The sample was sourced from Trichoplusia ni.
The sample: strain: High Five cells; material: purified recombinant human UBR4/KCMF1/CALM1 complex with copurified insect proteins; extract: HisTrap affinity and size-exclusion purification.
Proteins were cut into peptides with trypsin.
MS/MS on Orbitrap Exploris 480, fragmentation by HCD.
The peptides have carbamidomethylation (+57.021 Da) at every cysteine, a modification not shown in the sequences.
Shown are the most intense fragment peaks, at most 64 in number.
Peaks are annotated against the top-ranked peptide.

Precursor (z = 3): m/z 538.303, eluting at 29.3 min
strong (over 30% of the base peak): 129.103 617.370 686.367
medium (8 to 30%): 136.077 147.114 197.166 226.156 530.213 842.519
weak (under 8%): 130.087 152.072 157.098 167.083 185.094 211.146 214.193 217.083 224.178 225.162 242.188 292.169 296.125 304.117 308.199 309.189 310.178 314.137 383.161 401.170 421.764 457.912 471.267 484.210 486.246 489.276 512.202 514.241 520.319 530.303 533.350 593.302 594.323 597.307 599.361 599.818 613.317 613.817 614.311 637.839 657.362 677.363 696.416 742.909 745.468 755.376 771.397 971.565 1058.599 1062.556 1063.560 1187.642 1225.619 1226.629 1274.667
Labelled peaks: [(129.10, "y1-H2O"), (617.37, "y5"), (686.37, "y12^2"), (842.52, "y7"), (136.08, "imm Y"), (147.11, "y1"), (226.16, "PK internal"), (530.21, "PSESE internal"), (310.18, "y2"), (185.09, "PS internal"), (637.84, "y11^2"), (1274.67, "y11"), (314.14, "PSE internal"), (130.09, "y1-NH3"), (242.19, "b2"), (296.13, "PSE-H2O internal"), (1058.60, "y9"), (224.18, "b2-H2O"), (1187.64, "y10"), (157.10, "PS-CO internal"), (457.91, "y12^3"), (167.08, "PS-H2O internal"), (520.32, "y4"), (401.17, "PSES internal"), (742.91, "y13^2"), (421.76, "y7^2"), (217.08, "SE internal"), (696.42, "PKPPLY internal"), (594.32, "y10^2"), (745.47, "y6"), (771.40, "b7"), (971.57, "y8"), (677.36, "y12-H2O^2"), (471.27, "PPLY internal"), (309.19, "y5^2"), (225.16, "b2-NH3"), (533.35, "PKPPL internal"), (308.20, "PPL internal"), (211.15, "LP internal"), (304.12, "SES internal"), (214.19, "a2"), (292.17, "y2-H2O")]
Best match: KLPSESEPKPPLYK (99%)
Modified residues: none
Molecular formula: C75H121N17O22
Matched intensity: 85%
Cleavages seen: 12 of 13
From protein: 60S ribosomal protein L18a (LOC113498267, A0A7E5W0B5)
Measured neutral mass: 1611.887 Da
Residues the ladder does not order: P11-L12